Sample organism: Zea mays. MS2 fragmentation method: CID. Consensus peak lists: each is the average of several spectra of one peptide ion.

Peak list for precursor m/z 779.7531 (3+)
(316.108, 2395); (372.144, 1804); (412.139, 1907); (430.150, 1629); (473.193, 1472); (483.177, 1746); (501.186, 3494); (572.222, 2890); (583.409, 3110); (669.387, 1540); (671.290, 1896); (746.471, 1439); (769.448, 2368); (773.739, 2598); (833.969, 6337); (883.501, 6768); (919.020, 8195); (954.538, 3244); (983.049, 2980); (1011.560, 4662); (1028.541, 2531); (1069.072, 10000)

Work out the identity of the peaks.
583.409: y5, 746.471: y6 +Y, 669.387: y11++, 769.448: y13++ +TV, 833.969: y14++ +E, 883.501: y15++ +V, 919.020: y16++ +A, 954.538: y17++ +A, 983.049: y18++ +G, 1011.560: y19++ +G, 1069.072: y20++ +D, 316.108: b3 +AED, 430.150: b5 +GG, 501.186: b6 +A, 572.222: b7 +A, 671.290: b8 +V, 412.139: b5-H2O, 483.177: b6-H2O, 473.193: a6, 773.739: precursor-H2O+++

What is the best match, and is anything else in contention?
AEDGGAAVETVVQHNLYPLLIK (confidence 0.99)